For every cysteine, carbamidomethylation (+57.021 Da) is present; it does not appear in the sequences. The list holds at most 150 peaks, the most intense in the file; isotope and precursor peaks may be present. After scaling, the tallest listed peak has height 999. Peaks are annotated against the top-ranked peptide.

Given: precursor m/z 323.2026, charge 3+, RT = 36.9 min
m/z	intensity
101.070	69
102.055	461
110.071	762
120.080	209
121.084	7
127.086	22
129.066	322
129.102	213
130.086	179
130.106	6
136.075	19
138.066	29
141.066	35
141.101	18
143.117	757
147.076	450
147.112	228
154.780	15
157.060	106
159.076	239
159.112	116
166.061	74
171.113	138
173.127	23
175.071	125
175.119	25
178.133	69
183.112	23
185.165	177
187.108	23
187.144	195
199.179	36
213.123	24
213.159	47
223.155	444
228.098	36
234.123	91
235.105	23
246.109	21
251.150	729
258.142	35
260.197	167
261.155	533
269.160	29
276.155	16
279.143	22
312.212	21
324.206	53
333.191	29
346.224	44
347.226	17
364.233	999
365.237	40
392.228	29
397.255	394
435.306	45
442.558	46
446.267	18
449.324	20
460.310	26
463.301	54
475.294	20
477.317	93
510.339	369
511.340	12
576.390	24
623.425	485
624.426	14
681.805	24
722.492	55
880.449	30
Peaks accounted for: y1 (147.112) | y2 (260.197) | y3 (397.255) | y4 (510.339) | y5 (623.425) | y5++ (312.212) | y6 (722.492) | b2 (175.071) | b3 (246.109) | y1-H2O (129.102) | y1-NH3 (130.086) | b2-H2O (157.060) | b3-H2O (228.098) | a2 (147.076) | SAV internal (258.142) | LLH internal (364.233) | VLLH internal (463.301) | LLHI internal (477.317) | H immonium (110.071) | y1-H2O M+1 (130.106) | LLH internal M+1 (365.237) | y4 M+1 (511.340) | y5 M+1 (624.426)
Top candidate: SSAVLLHIK
Probability: 0.99
Lower-ranked matches: none
Theoretical neutral mass: 966.5862 Da
Precursor error: -0.3 ppm
Explained intensity: 47%
Backbone bonds with an ion: 7 of 8
Source protein: Biotin carboxyl carrier protein of acetyl-CoA carboxylase (HMPREF9195_00469, A0AA87NVS8)
Location: 47-55
Precursor neutral mass: 966.586 Da

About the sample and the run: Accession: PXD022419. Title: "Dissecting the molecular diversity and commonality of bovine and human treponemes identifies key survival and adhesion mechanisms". Conditions of this sample: material: cell pellet. The protease here was trypsin. Measured on Q Exactive.